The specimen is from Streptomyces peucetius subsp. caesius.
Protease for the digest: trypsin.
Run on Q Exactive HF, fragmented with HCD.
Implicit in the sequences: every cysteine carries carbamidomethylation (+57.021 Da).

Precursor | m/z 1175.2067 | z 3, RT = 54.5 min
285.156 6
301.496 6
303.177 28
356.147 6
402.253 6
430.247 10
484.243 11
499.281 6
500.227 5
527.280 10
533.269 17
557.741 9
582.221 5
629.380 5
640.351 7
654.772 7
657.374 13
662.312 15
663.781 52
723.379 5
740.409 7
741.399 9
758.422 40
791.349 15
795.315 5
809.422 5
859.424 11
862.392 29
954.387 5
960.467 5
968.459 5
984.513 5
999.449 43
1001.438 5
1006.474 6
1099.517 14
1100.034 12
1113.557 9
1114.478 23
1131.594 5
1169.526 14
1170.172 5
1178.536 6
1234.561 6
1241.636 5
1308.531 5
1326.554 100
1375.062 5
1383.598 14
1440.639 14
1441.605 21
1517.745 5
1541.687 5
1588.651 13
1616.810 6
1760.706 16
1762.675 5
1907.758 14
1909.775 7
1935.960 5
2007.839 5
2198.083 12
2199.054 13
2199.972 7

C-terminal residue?
R, that is, arginine.

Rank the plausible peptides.
KMGINLTPEEKFEVFGDFDPDDHAEETEQR, probability 99%

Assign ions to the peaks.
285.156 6 internal-GIN
301.496 6 ?
303.177 28 y2
356.147 6 internal-PEE
402.253 6 a4
430.247 10 b4
484.243 11 b9-NH3++
499.281 6 ?
500.227 5 y8++
527.280 10 ?
533.269 17 y4
557.741 9 y9++
582.221 5 ?
629.380 5 a6
640.351 7 b6-NH3
654.772 7 y11-H2O++
657.374 13 b6
662.312 15 y5
663.781 52 y11++
723.379 5 ?
740.409 7 b7-H2O
741.399 9 b7-NH3
758.422 40 b7
791.349 15 y6
795.315 5 ?
809.422 5 ?
859.424 11 ?
862.392 29 y7
954.387 5 y16++
960.467 5 ?
968.459 5 ?
984.513 5 b9
999.449 43 y8
1001.438 5 ?
1006.474 6 ?
1099.517 14 b19++
1100.034 12 ?
1113.557 9 b10
1114.478 23 y9
1131.594 5 ?
1169.526 14 precursor-NH3+++
1170.172 5 ?
1178.536 6 ?
1234.561 6 ?
1241.636 5 b11
1308.531 5 y11-H2O
1326.554 100 y11
1375.062 5 y23-NH3++
1383.598 14 y23++
1440.639 14 ?
1441.605 21 y12
1517.745 5 b13
1541.687 5 ?
1588.651 13 y13
1616.810 6 b14
1760.706 16 y15
1762.675 5 ?
1907.758 14 y16
1909.775 7 ?
1935.960 5 b17
2007.839 5 ?
2198.083 12 b19
2199.054 13 ?
2199.972 7 ?

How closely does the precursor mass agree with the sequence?
The calculated value is m/z 1175.2035, and the resulting error is +2.8 ppm.

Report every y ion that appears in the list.
y2, y4, y5, y6, y7, y8, y9, y11, y12, y13, y15, y16 and y23.

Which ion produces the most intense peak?
m/z 1326.554 is y11: the last 11 residues (PDDHAEETEQR), charge 1+.

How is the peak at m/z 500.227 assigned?
m/z 500.227: y8++, the last 8 residues (HAEETEQR), charge 2+.